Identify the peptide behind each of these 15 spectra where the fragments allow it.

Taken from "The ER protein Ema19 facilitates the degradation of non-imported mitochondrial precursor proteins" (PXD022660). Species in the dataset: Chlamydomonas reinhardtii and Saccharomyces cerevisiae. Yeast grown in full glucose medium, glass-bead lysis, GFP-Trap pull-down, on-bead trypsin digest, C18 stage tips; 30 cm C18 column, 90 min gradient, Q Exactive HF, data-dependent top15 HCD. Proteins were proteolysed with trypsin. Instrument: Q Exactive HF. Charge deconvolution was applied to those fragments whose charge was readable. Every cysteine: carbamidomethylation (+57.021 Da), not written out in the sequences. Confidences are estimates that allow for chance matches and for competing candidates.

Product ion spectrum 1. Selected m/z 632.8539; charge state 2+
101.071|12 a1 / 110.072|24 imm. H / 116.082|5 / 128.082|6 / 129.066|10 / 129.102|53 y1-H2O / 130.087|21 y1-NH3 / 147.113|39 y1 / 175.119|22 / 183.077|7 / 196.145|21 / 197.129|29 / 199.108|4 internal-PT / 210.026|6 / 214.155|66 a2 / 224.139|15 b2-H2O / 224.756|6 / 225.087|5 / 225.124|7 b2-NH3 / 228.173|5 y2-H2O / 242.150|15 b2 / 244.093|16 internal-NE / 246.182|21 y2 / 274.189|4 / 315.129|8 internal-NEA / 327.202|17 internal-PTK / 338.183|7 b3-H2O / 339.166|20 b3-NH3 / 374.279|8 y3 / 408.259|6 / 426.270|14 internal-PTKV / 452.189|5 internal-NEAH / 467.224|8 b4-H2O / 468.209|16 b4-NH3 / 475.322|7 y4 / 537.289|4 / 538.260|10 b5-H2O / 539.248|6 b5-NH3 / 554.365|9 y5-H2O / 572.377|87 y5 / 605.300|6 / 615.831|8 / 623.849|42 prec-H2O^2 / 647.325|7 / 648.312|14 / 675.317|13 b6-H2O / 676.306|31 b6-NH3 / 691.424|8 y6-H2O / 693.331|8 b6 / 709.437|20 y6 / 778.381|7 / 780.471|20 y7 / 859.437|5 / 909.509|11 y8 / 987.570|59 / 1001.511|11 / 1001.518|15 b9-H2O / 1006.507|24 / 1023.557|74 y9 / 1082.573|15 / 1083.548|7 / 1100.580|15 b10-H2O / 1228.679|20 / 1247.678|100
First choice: QINEAHPTKVK, probability 0.99

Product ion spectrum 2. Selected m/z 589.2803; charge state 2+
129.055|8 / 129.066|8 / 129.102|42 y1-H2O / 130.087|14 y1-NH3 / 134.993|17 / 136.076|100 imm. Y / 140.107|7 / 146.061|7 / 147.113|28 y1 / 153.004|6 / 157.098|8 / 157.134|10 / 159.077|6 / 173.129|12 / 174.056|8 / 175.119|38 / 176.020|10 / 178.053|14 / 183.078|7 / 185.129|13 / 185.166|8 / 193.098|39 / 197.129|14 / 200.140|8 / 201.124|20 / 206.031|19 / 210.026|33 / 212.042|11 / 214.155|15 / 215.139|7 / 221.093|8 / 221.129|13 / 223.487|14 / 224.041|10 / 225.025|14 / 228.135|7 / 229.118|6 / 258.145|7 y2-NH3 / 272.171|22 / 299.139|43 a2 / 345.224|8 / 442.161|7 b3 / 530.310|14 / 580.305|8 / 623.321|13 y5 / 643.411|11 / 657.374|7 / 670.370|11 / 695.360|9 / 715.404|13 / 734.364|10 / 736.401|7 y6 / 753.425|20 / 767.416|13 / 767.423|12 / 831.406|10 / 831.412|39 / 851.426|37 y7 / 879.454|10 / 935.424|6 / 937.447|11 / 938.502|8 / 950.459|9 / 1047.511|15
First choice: YYDLSNFQK, probability 0.80; alternatively anything else, probability 0.20

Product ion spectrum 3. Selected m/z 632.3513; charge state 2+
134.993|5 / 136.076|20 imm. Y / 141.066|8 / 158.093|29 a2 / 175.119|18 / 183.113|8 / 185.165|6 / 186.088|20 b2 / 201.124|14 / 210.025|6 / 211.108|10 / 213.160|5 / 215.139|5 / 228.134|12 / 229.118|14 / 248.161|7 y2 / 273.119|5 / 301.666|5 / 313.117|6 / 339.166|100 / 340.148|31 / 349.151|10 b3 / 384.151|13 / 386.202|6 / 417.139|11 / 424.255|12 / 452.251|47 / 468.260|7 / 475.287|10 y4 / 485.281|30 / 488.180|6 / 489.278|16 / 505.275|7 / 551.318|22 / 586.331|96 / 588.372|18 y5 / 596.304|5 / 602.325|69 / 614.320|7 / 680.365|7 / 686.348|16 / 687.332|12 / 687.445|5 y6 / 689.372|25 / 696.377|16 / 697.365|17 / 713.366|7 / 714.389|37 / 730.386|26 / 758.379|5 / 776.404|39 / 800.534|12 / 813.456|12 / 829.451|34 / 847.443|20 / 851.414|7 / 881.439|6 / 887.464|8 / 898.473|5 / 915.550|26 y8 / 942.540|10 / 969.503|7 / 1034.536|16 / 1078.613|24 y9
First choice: NAYDLVLNITK, probability 0.95

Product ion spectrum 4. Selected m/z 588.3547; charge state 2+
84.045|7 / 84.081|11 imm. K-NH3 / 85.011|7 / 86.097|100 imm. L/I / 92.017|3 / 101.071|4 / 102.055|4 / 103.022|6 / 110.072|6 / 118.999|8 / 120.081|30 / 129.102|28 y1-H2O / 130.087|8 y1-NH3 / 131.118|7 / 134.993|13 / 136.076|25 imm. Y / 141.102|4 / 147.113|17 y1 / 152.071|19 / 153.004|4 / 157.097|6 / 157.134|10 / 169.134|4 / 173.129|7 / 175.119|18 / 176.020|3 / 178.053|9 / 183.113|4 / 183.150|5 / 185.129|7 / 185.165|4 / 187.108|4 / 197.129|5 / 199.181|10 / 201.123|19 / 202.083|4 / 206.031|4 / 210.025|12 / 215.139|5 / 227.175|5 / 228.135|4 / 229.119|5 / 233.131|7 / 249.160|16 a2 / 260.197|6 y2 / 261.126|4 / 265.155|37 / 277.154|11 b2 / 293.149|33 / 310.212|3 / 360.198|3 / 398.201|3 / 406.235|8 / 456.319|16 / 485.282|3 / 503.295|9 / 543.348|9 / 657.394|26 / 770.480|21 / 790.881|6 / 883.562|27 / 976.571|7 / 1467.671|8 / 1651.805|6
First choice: LYILLDNALK, probability 0.30; alternatively anything else, probability 0.70

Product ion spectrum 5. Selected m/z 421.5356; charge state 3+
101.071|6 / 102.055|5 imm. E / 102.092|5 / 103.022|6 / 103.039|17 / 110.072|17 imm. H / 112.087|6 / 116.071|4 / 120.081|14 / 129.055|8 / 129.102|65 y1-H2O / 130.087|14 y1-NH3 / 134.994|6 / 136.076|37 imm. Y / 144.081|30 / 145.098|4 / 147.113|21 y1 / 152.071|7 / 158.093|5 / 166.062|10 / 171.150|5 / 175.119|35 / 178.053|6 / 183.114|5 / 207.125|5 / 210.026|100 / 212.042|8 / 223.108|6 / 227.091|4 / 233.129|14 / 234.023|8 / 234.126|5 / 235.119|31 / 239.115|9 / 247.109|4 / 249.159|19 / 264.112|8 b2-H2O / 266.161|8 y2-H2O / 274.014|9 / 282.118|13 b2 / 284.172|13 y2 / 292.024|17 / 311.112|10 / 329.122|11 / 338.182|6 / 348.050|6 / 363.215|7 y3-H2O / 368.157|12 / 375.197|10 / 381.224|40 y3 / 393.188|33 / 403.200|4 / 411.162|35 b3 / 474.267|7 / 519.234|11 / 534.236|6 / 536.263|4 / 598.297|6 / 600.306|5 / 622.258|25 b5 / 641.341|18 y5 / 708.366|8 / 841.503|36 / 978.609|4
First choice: [Carbamyl]-THEPNPYPHK, probability 0.80; alternatively anything else, probability 0.20

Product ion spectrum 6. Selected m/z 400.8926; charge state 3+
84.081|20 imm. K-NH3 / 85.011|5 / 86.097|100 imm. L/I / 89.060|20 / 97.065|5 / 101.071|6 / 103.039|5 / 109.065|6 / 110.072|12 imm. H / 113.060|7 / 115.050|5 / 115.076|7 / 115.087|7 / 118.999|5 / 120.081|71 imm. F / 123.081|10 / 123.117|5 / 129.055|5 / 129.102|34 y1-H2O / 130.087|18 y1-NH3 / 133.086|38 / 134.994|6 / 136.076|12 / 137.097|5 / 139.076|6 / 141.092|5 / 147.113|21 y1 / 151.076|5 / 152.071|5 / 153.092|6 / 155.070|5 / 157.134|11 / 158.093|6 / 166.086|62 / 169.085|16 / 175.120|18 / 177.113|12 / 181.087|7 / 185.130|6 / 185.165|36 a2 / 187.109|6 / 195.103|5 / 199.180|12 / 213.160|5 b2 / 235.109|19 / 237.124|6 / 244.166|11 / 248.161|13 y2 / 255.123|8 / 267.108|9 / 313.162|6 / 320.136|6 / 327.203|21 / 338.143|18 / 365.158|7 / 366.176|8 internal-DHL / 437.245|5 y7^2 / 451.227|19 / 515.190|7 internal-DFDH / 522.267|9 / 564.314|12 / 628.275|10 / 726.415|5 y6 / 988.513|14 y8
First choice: LVDFDHLITK, probability 0.85; alternatively anything else, probability 0.15

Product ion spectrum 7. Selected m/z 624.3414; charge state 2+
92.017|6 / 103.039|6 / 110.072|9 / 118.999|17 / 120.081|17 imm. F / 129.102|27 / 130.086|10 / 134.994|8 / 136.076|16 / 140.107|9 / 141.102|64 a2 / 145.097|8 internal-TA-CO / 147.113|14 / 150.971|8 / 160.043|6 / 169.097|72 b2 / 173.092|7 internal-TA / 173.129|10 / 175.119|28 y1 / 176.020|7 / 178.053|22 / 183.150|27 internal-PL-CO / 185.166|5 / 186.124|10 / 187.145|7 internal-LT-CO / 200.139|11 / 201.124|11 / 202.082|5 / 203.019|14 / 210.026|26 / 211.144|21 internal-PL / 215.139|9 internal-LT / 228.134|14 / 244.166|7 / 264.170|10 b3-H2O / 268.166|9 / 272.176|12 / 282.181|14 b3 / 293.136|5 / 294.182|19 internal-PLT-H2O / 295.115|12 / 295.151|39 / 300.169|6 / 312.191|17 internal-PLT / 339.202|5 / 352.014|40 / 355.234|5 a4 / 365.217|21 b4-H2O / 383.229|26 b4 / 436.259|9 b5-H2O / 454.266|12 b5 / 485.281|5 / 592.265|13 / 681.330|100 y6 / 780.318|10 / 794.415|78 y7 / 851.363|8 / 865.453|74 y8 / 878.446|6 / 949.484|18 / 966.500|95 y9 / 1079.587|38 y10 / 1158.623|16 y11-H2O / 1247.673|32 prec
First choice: APLTAIGSQSFR, probability 0.99

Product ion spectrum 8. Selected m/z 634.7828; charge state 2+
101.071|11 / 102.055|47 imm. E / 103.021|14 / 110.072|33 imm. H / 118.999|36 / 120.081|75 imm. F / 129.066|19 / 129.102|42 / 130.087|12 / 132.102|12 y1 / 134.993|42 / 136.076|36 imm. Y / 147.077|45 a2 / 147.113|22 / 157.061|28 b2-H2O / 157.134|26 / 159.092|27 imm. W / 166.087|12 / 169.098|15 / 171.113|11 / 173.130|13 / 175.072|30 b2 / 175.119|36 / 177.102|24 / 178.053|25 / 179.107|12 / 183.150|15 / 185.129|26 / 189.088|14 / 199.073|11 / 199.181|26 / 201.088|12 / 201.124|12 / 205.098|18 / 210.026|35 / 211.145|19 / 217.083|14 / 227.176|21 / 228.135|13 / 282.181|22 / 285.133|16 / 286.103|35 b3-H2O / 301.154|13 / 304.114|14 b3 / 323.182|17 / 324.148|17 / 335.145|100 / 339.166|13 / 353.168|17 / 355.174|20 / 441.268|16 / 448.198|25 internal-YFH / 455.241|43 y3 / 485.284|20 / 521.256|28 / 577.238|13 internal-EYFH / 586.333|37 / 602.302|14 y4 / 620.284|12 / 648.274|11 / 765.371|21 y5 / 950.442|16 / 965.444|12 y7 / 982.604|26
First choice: SSEAEYFHWL, probability 0.99

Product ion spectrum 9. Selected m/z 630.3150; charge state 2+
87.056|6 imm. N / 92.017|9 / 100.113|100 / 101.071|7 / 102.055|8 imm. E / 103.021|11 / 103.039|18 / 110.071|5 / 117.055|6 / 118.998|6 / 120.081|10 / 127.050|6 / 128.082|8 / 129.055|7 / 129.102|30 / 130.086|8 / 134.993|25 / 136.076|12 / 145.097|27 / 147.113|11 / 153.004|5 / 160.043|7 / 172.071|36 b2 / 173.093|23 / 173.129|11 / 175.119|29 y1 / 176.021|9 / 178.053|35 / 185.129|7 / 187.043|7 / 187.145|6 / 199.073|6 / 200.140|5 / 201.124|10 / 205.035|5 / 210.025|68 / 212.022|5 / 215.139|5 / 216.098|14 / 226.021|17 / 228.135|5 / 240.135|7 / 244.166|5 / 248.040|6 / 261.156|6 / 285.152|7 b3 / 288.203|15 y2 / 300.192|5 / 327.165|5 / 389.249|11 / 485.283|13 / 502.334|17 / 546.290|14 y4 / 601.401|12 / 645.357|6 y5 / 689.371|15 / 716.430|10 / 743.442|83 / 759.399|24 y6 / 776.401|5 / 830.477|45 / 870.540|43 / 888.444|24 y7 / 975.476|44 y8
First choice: GNLSENVEELR, probability 0.99

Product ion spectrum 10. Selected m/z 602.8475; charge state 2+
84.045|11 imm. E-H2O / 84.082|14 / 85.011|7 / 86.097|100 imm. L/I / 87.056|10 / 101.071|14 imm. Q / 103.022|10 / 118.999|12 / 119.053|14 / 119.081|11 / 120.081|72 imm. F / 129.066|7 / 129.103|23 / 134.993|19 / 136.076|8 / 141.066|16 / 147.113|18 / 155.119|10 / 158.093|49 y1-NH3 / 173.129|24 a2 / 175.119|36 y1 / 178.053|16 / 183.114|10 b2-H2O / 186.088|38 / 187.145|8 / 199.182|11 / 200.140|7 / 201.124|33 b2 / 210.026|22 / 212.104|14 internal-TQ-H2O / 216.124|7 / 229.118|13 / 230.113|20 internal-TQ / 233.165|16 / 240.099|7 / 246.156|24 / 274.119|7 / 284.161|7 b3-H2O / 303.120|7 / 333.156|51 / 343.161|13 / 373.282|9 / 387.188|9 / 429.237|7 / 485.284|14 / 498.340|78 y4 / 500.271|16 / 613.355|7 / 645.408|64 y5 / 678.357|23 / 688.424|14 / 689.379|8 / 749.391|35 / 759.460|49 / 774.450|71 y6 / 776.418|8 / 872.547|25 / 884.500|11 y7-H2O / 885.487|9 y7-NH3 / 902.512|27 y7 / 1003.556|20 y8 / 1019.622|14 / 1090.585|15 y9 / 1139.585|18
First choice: LSTQEFPLLR at M+1, probability 0.90

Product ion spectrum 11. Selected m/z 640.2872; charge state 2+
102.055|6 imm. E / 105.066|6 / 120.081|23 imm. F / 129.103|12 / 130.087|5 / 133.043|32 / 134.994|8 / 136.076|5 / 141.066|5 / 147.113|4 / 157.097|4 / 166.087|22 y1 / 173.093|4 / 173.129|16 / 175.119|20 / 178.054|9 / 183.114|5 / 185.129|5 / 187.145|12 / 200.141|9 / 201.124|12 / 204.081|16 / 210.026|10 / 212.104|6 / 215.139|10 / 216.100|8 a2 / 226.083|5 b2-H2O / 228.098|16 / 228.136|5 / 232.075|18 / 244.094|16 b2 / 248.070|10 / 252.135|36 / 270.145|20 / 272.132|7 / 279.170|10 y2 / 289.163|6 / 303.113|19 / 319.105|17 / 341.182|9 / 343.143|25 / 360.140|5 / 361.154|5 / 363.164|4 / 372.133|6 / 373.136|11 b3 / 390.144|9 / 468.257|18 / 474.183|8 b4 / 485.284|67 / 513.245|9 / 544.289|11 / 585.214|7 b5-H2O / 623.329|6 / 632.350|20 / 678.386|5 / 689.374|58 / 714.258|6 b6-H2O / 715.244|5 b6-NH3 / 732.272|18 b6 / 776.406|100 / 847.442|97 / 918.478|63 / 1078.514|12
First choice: NEETEEPATIF, probability 0.90

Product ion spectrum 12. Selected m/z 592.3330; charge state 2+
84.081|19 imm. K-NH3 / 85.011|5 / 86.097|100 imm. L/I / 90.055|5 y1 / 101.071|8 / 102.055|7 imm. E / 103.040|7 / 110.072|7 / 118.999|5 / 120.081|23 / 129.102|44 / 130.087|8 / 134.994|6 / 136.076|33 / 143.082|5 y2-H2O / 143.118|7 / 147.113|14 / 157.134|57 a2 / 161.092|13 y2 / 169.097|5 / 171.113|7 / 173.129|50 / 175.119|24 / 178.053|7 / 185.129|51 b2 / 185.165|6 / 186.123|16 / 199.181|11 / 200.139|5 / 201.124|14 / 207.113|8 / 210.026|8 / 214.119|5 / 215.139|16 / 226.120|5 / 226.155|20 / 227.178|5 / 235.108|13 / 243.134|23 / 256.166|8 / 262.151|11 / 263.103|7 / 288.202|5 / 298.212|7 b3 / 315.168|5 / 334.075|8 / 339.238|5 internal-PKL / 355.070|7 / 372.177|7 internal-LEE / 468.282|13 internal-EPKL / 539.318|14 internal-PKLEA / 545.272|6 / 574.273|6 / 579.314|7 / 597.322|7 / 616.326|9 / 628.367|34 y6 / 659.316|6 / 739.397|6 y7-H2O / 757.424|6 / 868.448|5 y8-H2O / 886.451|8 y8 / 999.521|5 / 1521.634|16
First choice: ALLEEPKLEAA, probability 0.99

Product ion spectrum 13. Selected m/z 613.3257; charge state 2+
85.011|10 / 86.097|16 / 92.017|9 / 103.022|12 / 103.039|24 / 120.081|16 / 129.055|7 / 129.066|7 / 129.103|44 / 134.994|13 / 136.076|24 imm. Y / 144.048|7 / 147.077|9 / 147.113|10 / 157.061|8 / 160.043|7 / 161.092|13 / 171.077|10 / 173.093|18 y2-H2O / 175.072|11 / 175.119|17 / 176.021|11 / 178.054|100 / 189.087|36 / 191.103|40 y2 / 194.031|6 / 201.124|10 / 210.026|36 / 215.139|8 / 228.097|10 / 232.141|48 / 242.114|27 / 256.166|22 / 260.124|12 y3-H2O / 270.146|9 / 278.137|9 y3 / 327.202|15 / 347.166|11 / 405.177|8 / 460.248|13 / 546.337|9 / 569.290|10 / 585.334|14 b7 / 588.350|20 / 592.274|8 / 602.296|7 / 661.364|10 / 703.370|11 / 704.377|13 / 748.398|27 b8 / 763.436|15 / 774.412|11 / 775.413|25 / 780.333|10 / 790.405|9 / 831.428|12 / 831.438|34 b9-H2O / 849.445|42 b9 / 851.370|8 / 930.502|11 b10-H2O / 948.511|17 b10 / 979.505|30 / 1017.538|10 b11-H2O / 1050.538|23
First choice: KTVAGGAYTVSTA, probability 0.90

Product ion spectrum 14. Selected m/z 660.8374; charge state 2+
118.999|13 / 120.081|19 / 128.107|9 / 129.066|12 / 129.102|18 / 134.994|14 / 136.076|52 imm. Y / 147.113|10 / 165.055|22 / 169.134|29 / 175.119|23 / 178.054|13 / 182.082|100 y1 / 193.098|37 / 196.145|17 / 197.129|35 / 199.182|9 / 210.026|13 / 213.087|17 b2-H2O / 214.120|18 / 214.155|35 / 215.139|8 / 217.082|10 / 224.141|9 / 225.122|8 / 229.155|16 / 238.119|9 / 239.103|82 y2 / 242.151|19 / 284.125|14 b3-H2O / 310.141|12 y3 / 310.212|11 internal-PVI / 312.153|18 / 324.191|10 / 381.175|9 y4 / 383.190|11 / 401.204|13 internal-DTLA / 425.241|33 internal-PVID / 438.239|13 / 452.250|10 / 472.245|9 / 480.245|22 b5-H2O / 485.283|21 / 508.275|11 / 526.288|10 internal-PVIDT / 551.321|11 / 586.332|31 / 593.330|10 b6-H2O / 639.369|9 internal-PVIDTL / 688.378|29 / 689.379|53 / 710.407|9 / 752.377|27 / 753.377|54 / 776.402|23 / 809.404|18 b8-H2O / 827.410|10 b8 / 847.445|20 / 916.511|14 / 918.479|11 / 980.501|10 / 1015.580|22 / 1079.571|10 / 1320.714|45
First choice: ETAPVIDTLAAGY, probability 0.90

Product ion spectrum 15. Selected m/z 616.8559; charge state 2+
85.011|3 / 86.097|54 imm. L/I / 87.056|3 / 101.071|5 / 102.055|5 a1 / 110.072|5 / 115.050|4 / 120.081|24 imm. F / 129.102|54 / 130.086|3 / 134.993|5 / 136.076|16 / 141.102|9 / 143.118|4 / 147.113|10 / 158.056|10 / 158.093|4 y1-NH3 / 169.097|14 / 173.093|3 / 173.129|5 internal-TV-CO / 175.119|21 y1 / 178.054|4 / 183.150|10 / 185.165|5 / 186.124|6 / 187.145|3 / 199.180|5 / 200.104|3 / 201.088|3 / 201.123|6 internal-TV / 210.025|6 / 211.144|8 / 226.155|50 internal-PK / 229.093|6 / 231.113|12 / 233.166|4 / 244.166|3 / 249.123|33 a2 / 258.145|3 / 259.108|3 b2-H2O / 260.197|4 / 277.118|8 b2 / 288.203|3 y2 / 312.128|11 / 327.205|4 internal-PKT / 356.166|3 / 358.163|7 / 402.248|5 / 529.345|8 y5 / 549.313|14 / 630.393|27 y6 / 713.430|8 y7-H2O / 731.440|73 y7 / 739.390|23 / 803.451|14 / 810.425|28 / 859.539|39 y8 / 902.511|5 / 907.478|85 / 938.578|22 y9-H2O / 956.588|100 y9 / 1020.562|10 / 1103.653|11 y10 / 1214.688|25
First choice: EFPKTTVAALR, probability 0.99